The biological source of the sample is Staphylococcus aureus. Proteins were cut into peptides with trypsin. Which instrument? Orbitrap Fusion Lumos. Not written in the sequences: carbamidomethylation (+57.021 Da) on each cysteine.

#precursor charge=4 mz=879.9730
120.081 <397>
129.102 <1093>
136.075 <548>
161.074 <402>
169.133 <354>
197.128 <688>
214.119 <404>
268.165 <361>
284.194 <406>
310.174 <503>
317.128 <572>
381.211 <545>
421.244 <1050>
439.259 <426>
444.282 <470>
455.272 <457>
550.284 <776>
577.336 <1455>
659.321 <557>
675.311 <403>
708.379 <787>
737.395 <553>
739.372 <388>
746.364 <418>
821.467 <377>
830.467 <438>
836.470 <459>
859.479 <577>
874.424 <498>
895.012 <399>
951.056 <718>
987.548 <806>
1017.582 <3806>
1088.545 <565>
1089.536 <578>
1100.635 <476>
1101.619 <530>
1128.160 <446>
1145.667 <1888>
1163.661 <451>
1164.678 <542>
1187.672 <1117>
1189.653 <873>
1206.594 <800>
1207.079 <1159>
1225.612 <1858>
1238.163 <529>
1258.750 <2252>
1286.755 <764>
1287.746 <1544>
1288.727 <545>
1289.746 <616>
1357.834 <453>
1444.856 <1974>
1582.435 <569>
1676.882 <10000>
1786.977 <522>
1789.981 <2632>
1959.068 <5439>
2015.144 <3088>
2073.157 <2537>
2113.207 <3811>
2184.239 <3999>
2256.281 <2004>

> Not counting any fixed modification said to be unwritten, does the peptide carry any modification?
Yes, specifically oxidation on M12.

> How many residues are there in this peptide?
34 residues.

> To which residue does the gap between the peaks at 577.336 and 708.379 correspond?
The observed gap, 131.043, agrees with the residue mass of methionine (M), 131.040.

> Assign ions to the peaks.
y1-H2O 129.102
immonium Y 136.075
a2 161.074
int(PV-CO) 169.133
int(PV) 197.128
int(VN) 214.119
int(PVA) 268.165
y2 310.174
b3 317.128
y3 381.211
y5 577.336
b7 675.311
y6 708.379
b8 746.364
y7 821.467
b9 874.424
y9 1017.582
y21++ 1128.160
y10 1145.667
y22++ 1163.661
y11 1258.750
y12 1357.834
y13 1444.856
b33-H2O++ 1676.882
y19 2113.207
y20 2184.239

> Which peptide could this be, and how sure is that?
GMQSSALAQAVM[+15.9949]AAAVNIDNLSVIKPVIMPVAYK
ID confidence: confident, 99%
Runners-up: nothing close

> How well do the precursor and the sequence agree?
Referenced to the computed m/z of 879.9711, the error is +2.1 ppm.

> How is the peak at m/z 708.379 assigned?
m/z 708.379: y6, the last 6 residues (MPVAYK), charge 1+.

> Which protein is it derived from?
nitric oxide dioxygenase (CV021_03475, A0A7Z1SDG5), residues 51 to 84 (other genes whose proteins hold it: 8).